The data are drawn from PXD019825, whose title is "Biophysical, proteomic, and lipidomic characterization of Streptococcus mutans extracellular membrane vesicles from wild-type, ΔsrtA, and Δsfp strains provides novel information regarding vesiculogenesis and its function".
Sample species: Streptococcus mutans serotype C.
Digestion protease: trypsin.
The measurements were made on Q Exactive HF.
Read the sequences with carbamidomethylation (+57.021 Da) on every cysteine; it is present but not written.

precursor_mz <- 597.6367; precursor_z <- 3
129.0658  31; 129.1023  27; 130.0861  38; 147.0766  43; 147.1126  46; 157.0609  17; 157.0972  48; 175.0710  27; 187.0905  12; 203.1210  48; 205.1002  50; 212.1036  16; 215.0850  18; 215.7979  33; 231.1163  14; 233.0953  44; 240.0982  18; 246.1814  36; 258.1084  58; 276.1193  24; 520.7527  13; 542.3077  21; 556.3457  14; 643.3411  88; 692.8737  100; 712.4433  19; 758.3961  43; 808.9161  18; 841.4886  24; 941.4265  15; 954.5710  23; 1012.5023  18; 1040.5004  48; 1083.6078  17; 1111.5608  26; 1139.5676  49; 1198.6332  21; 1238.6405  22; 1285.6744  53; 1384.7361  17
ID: SSTMVSDELERPNVVK
Posterior probability: 0.99
Calculated mass: 1789.8880 Da
Precursor mass error: +0.1 ppm
Bond coverage: 12 of 15
Protein match: Levansucrase (ftf, P11701)
Order taken from the database: P12-V14
Explained peaks: 692.8737 (y_12^2), 643.3411 (y_11^2), 258.1084 (b_3-18), 1285.6744 (y_11), 205.1002 (TM-28 internal), 203.1210 (MV-28 internal), 147.1126 (y_1), 233.0953 (TM internal), 147.0766 (a_2), 758.3961 (y_13^2), 130.0861 (y_1-17), 246.1814 (y_2), 175.0710 (b_2), 129.1023 (y_1-18), 276.1193 (b_3), 841.4886 (y_7), 954.5710 (y_8), 542.3077 (y_9^2), 1198.6332 (y_10), 712.4433 (y_6), 808.9161 (y_14^2), 215.0850 (TM-18 internal), 157.0609 (b_2-18), 1384.7361 (y_12), 1083.6078 (y_9), 212.1036 (PN internal), 231.1163 (MV internal), 556.3457 (y_5)